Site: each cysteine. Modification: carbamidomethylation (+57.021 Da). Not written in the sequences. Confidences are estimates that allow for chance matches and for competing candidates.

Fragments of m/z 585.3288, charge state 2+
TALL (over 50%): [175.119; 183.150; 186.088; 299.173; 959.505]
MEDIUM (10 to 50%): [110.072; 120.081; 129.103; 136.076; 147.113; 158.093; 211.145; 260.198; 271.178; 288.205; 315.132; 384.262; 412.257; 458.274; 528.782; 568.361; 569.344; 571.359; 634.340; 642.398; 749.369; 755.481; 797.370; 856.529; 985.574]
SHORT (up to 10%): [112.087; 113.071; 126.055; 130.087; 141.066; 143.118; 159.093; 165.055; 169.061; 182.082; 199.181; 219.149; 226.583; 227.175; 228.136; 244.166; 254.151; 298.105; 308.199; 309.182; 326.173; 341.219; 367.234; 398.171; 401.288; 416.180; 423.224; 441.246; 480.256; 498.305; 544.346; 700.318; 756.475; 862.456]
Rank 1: LPPIN(deam)GTTDLK [confident, 99%]
Mods: deamidation on N5 | Calculated monoisotopic mass: 1168.6340 Da | Precursor error: +7.8 ppm | Intensity explained: 27% | Bond coverage: 7 of 10 | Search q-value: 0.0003 | Order not shown by the fragments: G6-D9
Explained peaks:
129.103 y1-H2O
130.087 y1-NH3
147.113 y1
183.150 a2
211.145 b2
260.198 y2
308.199 b3
326.173 internal PIN(deam)
423.224 internal PPIN(deam)
480.256 y9^2
528.782 y10^2
634.340 y6
749.369 y7
862.456 y8
959.505 y9

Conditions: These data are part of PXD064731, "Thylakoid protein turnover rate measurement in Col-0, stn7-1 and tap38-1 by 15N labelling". Derived from Arabidopsis thaliana. Recorded for this sample: strain: Col-0; genotype: wild type; treatment: 15N metabolic labelling. Protease: trypsin. The mass spectrometer used was Orbitrap Exploris 240, with HCD as the fragmentation method.